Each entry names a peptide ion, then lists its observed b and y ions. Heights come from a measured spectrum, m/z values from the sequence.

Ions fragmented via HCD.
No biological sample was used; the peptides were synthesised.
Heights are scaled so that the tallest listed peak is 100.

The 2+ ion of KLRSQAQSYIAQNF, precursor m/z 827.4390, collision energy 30
166.086,28% <y1>|242.186,2% <b2>|280.129,89% <y2>|398.287,12% <b3>|406.741,5% <b7^2>|408.188,28% <y3>|450.257,20% <b8^2>|479.225,19% <y4>|485.319,4% <b4>|531.788,100% <b9^2>
588.330,86% <b10^2>|592.309,6% <y5>|613.378,15% <b5>|623.849,63% <b11^2>|684.415,20% <b6>|687.878,62% <b12^2>|744.900,46% <b13^2>|755.372,2% <y6>|812.474,44% <b7>|899.506,21% <b8>
1062.569,66% <b9>|1175.653,86% <b10>|1246.690,66% <b11>|1374.749,14% <b12>|1412.692,2% <y12>

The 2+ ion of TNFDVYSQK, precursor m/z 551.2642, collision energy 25
147.113,7% <y1>|216.098,100% <b2>|275.171,5% <y2>|362.203,26% <y3>|363.166,12% <b3>|443.719,8% <y7^2>|478.193,7% <b4>|500.740,5% <y8^2>|525.267,45% <y4>|577.262,4% <b5>
624.335,32% <y5>|739.362,43% <y6>|886.430,81% <y7>|1000.473,5% <y8>

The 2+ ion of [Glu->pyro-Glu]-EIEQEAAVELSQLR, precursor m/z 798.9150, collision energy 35
175.119,32% <y1>|225.123,19% <b2>|288.203,23% <y2>|354.166,34% <b3>|416.262,15% <y3>|482.225,30% <b4>|503.294,47% <y4>|611.267,79% <b5>|616.378,50% <y5>|682.304,38% <b6>
745.420,100% <y6>|753.341,18% <b7>|844.489,84% <y7>|852.410,7% <b8>|915.526,99% <y8>|986.563,86% <y9>|1115.605,41% <y10>|1243.664,6% <y11>

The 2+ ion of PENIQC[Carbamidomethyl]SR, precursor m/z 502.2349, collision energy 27
175.119,13% <y1>|227.103,51% <b2>|262.151,3% <y2>|341.146,35% <b3>|422.182,22% <y3>|454.230,11% <b4>|550.240,45% <y4>|582.288,3% <b5>|663.324,24% <y5>|777.367,100% <y6>
906.410,45% <y7>

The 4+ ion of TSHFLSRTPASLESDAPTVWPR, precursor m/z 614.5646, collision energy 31
175.119,19% <y1>|189.087,4% <b2>|272.172,32% <y2>|277.149,3% <b7^3>|279.163,3% <y4^2>|326.146,25% <b3>|378.214,86% <y6^2>|413.732,4% <y7^2>|458.251,56% <y3>|465.743,5% <b8^2>
473.214,15% <b4>|549.788,15% <b10^2>|557.319,51% <y4>|586.298,15% <b5>|593.304,64% <b11^2>|649.846,26% <b12^2>|658.367,64% <y5>|673.330,4% <b6>|714.367,40% <b13^2>|714.859,34% <y13^2>
755.420,100% <y6>|757.884,14% <b14^2>|763.386,3% <y14^2>|815.397,67% <b15^2>|826.457,10% <y7>|829.432,10% <b7>|850.916,25% <b16^2>|930.479,11% <b8>|941.484,5% <y8>|1028.516,3% <y9>
1098.569,5% <b10>|1298.685,3% <b12>

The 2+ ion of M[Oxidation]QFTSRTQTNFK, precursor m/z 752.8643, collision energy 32
147.113,80% <y1>|276.101,68% <b2>|294.181,100% <y2>|408.224,32% <y3>|423.170,40% <b3>|498.732,12% <b8^2>|509.272,32% <y4>|524.217,8% <b4>|541.783,8% <y9^2>|549.256,8% <b9^2>
606.277,20% <b10^2>|615.317,32% <y10^2>|637.330,12% <y5>|679.347,24% <y11^2>|738.378,16% <y6>|767.350,8% <b6>|868.398,8% <b7>|981.511,40% <y8>|996.457,20% <b8>|1082.559,72% <y9>
1097.504,20% <b9>|1211.547,60% <b10>|1229.627,80% <y10>|1357.686,8% <y11>|1358.616,12% <b11>